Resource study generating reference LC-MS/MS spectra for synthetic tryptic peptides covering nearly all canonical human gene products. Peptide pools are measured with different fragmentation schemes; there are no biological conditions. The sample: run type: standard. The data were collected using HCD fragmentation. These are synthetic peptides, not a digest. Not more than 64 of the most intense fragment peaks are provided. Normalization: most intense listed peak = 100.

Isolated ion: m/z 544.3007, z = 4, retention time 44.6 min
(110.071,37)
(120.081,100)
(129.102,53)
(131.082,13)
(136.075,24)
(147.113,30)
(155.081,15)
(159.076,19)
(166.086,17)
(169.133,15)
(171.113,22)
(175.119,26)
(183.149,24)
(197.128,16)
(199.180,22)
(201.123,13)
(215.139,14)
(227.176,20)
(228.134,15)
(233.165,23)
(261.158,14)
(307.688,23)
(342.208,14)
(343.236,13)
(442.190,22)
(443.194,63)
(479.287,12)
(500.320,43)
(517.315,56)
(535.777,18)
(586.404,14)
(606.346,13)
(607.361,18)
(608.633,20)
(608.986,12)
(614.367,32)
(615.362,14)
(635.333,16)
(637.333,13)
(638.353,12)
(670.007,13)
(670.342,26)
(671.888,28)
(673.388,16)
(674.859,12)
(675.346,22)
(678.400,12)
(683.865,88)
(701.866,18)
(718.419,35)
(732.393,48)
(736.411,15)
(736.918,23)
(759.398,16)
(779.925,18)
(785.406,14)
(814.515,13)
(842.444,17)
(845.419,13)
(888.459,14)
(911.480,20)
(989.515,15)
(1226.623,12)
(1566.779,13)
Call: KQLFPPPPGTSLTHALGAWR (high, 90%)
Modifications: none
Calculated monoisotopic mass: 2173.1796 Da
Bond coverage: 8 of 19
Observed mass: 2173.174 Da
Fragment ions: 175.119: y1 | 673.388: y6 | 911.480: y8 | 635.333: y12^2 | 683.865: y13^2 | 732.393: y14^2 | 517.315: b4 | 614.367: b5 | 307.688: b5^2 | 674.859: y13-H2O^2 | 675.346: y13-NH3^2 | 120.081: b2-H2O^2 | 110.071: imm H